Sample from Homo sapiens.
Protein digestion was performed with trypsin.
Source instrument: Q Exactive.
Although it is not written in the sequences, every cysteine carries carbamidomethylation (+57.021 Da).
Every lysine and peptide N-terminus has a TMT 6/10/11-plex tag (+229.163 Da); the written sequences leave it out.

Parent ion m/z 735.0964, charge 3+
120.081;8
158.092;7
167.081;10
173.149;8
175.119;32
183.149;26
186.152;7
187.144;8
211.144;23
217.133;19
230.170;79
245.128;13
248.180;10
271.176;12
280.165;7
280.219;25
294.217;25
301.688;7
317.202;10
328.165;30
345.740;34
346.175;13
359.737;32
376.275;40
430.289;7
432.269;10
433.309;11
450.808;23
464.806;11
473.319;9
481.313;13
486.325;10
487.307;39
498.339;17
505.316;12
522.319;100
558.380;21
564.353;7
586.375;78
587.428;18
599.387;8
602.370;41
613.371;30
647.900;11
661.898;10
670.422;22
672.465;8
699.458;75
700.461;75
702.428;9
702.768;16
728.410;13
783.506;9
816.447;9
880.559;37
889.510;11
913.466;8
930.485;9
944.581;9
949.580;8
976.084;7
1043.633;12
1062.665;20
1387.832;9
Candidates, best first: {"KMPLDLS(ph)PLATPIIR": 0.99}
Modifications: phosphorylation on S7 | Calculated monoisotopic mass: 2202.2617 Da | Explained intensity: 46% | Bond coverage: 10 of 14 | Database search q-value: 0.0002 | Protein match: Cyclic AMP-dependent transcription factor ATF-2 (ATF2, P15336) | Order taken from the database: P3-L4, L6-S7, P12-I14
Explained peaks: y1-NH3 = 158.09, y1 = 175.12, whole tag = 230.17, y2-NH3 = 271.18, b1++ = 294.22, b2++ = 359.74, y8-NH3++ = 432.27, b4++ = 464.81, y4-NH3 = 481.31, y4 = 498.34, b5++ = 522.32, b1 = 587.43, y5 = 599.39, b7-H3PO4++ = 613.37, b8-H3PO4++ = 661.90, y6 = 670.42, b2-H2O = 700.46, p-H3PO4+++ = 702.43, p-H3PO4+++ 13C = 702.77, y7 = 783.51, y8 = 880.56, y9-H3PO4 = 949.58, b5 = 1043.63, y10-H3PO4 = 1062.67, y13-H3PO4 = 1387.83